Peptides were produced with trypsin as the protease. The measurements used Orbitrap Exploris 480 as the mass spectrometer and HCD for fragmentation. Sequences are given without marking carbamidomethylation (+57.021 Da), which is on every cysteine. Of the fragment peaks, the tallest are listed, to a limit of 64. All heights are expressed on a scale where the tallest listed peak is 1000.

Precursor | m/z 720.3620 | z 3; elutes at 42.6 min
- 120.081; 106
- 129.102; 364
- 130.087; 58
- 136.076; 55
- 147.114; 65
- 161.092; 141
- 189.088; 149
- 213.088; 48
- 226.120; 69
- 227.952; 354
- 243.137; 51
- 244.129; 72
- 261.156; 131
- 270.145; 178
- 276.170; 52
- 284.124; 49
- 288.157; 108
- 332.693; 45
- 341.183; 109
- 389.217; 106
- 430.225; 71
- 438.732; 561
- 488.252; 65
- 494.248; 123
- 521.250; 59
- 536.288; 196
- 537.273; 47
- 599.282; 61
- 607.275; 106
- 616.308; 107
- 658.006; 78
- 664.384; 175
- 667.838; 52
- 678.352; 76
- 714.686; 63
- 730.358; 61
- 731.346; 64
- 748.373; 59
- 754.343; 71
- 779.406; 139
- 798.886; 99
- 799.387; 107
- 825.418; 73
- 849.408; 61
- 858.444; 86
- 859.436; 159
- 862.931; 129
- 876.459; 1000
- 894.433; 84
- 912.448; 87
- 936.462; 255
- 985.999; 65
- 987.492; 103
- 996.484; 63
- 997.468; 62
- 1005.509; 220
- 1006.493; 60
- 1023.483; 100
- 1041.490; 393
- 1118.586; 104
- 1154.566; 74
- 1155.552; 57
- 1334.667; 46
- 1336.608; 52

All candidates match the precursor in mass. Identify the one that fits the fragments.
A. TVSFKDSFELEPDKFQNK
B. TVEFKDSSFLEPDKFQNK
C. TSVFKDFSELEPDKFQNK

C - TSVFKDFSELEPDKFQNK.

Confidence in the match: 99%
Annotated peaks: 876.459 [y7]; 438.732 [y7^2]; 1041.490 [b9]; 129.102 [y1-H2O]; 936.462 [y15^2]; 1005.509 [y8]; 536.288 [y4]; 270.145 [b3-H2O]; 664.384 [y5]; 859.436 [y7-NH3]; 189.088 [b2]; 161.092 [a2]; 779.406 [y6]; 261.156 [y2]; 862.931 [y14^2]; 494.248 [y8-H2O^2]; 341.183 [internal-PDK]; 288.157 [b3]; 616.308 [internal-PDKFQ]; 799.387 [y13^2 iso1]; 389.217 [y3]; 120.081 [immonium F]; 1118.586 [y9]; 987.492 [y8-H2O]; 1023.483 [b9-H2O]; 798.886 [y13^2]; 912.448 [b8]; 858.444 [y7-H2O]; 894.433 [b8-H2O]; 678.352 [b6]; 1154.566 [b10]; 825.418 [b7]; 244.129 [y2-NH3]; 430.225 [y7-NH3^2]; 488.252 [internal-PDKF]; 985.999 [y16^2]; 147.114 [y1]; 714.686 [prec-NH3^3]; 730.358 [internal-PDKFQN]; 521.250 [b9^2]; 130.087 [y1-NH3]; 276.170 [internal-FK]; 667.838 [y11^2]; 243.137 [internal-EL]; 213.088 [internal-PD]; 1334.667 [y11]; 332.693 [y5^2]